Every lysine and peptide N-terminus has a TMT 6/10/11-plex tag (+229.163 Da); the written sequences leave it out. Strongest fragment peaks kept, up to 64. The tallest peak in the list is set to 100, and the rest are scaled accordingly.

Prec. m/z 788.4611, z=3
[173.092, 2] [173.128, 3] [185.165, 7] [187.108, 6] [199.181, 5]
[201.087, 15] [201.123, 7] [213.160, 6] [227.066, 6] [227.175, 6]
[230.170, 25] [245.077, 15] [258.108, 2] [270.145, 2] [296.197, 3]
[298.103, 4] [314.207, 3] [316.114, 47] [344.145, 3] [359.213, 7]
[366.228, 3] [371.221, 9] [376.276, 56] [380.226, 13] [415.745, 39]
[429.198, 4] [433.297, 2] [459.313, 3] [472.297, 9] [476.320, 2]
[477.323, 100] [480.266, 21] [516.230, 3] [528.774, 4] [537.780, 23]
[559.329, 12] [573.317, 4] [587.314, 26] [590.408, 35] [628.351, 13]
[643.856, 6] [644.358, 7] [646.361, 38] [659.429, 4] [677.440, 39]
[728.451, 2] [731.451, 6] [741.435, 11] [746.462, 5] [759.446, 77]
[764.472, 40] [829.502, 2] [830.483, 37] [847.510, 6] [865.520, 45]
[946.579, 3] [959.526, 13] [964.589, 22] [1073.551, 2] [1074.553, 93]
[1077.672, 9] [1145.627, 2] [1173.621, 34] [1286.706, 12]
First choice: ELSSIAEDVIIVTSSLTK (prob. 0.99)
Mods: only the fixed ones | Chemical formula: C99[13C]8H185N21[15N]2O35 | Theoretical neutral mass: 2362.3613 Da | Matched intensity: 83% | Neutral mass: 2362.361 Da
Fragment matches: 173.092 -> int(AE-CO) | 173.128 -> int(LS-CO) | 185.165 -> int(VI-CO) | 199.181 -> int(II-CO) | 201.087 -> int(AE) | 201.123 -> int(LS) | 213.160 -> int(VI) | 227.066 -> int(ED-H2O) | 227.175 -> int(II) | 230.170 -> cleaved tag | 245.077 -> int(ED) | 296.197 -> int(IVT-H2O) | 298.103 -> int(AED-H2O) | 314.207 -> int(IVT) | 316.114 -> int(AED) | 344.145 -> int(EDV) | 359.213 -> b1 | 376.276 -> y1 | 429.198 -> int(IAED) | 459.313 -> y2-H2O | 472.297 -> b2 | 477.323 -> y2 | 559.329 -> b3 | 590.408 -> y3 | 628.351 -> b4-H2O | 646.361 -> b4 | 659.429 -> y4-H2O | 677.440 -> y4 | 731.451 -> a5 | 741.435 -> b5-H2O | 746.462 -> y5-H2O | 759.446 -> b5 | 764.472 -> y5 | 830.483 -> b6 | 847.510 -> y6-H2O | 865.520 -> y6 | 946.579 -> y7-H2O | 959.526 -> b7 | 964.589 -> y7 | 1074.553 -> b8 | 1077.672 -> y8 | 1145.627 -> a9 | 1173.621 -> b9 | 1286.706 -> b10

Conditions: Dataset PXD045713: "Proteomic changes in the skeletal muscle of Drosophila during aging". The sample comes from Drosophila melanogaster. Conditions of this sample: run type: fraction series; strain: w1118; material: thorax (skeletal muscle), male; mixed conditions: age 1 week and 8 weeks; fraction: 1. Protein digestion was performed with trypsin. The fragmentation method was HCD, and the measurements were made on Orbitrap Fusion.